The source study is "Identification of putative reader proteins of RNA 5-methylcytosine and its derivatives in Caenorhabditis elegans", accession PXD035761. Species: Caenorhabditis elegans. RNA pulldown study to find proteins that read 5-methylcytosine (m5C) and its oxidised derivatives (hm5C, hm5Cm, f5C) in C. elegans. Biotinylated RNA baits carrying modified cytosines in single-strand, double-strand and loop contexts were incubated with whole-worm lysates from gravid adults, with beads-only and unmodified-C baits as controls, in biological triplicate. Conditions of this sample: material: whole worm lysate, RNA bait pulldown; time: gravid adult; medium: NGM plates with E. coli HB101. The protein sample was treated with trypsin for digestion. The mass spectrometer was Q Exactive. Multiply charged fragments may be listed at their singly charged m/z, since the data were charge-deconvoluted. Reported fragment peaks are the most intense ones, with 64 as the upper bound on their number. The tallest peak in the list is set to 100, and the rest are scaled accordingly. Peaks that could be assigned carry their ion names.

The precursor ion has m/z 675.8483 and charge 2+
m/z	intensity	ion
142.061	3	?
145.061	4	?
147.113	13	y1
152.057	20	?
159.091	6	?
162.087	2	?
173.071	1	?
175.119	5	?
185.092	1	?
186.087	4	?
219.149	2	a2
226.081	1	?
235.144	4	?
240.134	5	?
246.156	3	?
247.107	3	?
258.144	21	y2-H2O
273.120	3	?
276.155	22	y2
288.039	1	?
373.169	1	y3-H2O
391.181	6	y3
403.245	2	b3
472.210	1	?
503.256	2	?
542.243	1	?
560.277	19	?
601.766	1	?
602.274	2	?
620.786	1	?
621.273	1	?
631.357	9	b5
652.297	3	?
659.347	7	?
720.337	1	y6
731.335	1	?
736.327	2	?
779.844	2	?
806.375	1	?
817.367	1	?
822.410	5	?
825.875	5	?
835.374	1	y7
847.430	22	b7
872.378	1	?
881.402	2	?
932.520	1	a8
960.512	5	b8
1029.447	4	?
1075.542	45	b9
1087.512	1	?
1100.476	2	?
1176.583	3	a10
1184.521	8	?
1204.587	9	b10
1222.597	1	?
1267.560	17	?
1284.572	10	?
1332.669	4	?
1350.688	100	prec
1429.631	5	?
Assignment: FVRIDSEIDEK
Probability: 99%
Mods: none
Theoretical neutral mass: 1349.6827 Da
Bond coverage: 7 of 10
Protein's organism: Caenorhabditis elegans
Measured neutral mass: 1349.682 Da
Stretches of unproven order: F1-R3, S6-E7